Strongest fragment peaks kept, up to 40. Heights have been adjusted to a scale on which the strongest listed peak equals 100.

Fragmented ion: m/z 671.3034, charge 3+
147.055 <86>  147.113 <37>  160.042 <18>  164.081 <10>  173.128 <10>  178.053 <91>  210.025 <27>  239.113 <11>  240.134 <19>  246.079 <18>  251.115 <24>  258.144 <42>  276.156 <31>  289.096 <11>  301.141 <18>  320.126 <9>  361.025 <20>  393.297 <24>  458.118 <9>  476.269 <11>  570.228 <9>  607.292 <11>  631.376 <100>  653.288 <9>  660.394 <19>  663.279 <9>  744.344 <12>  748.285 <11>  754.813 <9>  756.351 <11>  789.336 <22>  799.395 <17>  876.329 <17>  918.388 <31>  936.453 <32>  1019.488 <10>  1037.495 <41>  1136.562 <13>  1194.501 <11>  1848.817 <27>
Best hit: [+26.0157]-HSSYSC[+57.0215]QVTHEGHTVEK [85%]
PTMs: an acetaldehyde adduct on the N-terminus and carbamidomethylation on C6
Theoretical neutral mass: 2010.8854 Da
Precursor mass error: +1.5 ppm
Cleavages seen: 11 of 16
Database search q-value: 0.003
Fragment ions:
y2-H2O: 258.144
y9: 1037.495
y1: 147.113
y8: 936.453
y2: 276.156
y16: 1848.817
b2: 251.115
y7: 799.395
b7: 876.329
y10: 1136.562
y13++: 756.351
y4: 476.269
b6: 748.285
b1: 164.081
y9-H2O: 1019.488
b5-H2O: 570.228

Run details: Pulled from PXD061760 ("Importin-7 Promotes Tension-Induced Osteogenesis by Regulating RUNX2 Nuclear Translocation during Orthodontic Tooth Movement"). Source species: Rattus norvegicus. Sample details: material: bone marrow mesenchymal stem cells (lysate); pull-down: anti-IPO7 antibody; extract: immunoprecipitate. Proteins were cut into peptides with trypsin. Analysis was carried out on Q Exactive. Peaks come from MaxQuant's processed lists, in which most multiply charged fragments are given as 1+.